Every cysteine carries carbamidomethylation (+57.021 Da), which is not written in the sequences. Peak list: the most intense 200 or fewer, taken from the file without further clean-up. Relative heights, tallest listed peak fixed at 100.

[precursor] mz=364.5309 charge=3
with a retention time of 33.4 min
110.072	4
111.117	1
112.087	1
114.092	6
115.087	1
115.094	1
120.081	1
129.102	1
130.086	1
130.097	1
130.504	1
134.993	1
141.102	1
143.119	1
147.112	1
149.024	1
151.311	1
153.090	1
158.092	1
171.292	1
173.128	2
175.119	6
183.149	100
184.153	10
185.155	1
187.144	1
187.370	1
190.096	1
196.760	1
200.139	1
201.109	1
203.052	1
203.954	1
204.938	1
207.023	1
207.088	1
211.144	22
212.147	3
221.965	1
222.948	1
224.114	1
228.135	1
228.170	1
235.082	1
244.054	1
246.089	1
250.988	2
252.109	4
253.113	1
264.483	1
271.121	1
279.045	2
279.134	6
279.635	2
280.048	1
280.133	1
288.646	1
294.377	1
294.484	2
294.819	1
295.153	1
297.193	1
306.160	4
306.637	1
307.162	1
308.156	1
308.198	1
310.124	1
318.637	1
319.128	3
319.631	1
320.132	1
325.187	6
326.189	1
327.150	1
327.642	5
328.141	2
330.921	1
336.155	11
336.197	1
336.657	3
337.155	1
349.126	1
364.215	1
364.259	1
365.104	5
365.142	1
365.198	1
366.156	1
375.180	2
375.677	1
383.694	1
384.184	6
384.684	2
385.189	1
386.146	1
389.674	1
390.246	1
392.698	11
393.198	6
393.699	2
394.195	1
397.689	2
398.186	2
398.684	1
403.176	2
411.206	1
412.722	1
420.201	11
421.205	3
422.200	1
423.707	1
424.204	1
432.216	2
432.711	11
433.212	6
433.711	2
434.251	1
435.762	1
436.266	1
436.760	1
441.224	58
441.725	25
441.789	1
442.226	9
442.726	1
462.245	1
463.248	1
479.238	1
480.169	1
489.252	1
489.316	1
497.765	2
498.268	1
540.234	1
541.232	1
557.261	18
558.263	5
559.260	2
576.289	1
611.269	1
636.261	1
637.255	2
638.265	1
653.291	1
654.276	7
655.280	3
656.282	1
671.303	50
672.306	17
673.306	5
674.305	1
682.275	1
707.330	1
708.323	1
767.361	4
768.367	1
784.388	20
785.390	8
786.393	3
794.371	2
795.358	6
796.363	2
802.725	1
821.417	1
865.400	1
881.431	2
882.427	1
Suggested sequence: PIPLNHNMR
How sure: secure
Runners-up: nothing close
Elemental formula: C47H78N16O12S | Calculated monoisotopic mass: 1090.5706 Da | Precursor mass error: +0.3 ppm | Matched intensity: 86% | Cleavages seen: 8 of 8 | Source protein: Mediator of RNA polymerase II transcription subunit 1 (MED1, Q15648) | Protein positions: 354-362 | Species: Homo sapiens | Neutral mass: 1090.571 Da | Stretches of unproven order: none
Peaks accounted for:
110.07 → imm. H
112.09 → imm. R-NH3
158.09 → y1-NH3
175.12 → y1
183.15 → a2
184.15 → a2 iso1
185.16 → a2 iso2
200.14 → LN-CO internal
211.14 → b2
212.15 → b2 iso1
224.11 → NH-CO internal
228.14 → LN internal
246.09 → NM internal
252.11 → NH internal
253.11 → NH internal iso1
279.13 → y4^2
279.64 → y4^2 iso1
294.48 → y7^3
294.82 → y7^3 iso1
295.15 → y7^3 iso2
306.16 → y2
307.16 → y2 iso1
308.20 → b3
325.19 → PLN internal
326.19 → PLN internal iso1
327.64 → y5-NH3^2
328.14 → y5-NH3^2 iso1
336.16 → y5^2
336.66 → y5^2 iso1
384.18 → y6-NH3^2
384.68 → y6-NH3^2 iso1
385.19 → y6-NH3^2 iso2
392.70 → y6^2
393.20 → y6^2 iso1
393.70 → y6^2 iso2
403.18 → y3-NH3
420.20 → y3
421.21 → y3 iso1
432.71 → y7-NH3^2
433.21 → y7-NH3^2 iso1
433.71 → y7-NH3^2 iso2
441.22 → y7^2
441.73 → y7^2 iso1
442.23 → y7^2 iso2
442.73 → y7^2 iso3
462.25 → PLNH internal
463.25 → PLNH internal iso1
479.24 → LNHN internal
489.25 → y8-NH3^2
497.77 → y8^2
498.27 → y8^2 iso1
540.23 → y4-NH3
557.26 → y4
558.26 → y4 iso1
576.29 → PLNHN internal
654.28 → y5-NH3
655.28 → y5-NH3 iso1
656.28 → y5-NH3 iso2
671.30 → y5
672.31 → y5 iso1
673.31 → y5 iso2
674.31 → y5 iso3
707.33 → PLNHNM internal
767.36 → y6-NH3
768.37 → y6-NH3 iso1
784.39 → y6
785.39 → y6 iso1
786.39 → y6 iso2

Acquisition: The sample was taken from Homo sapiens. How were the ions fragmented? By HCD.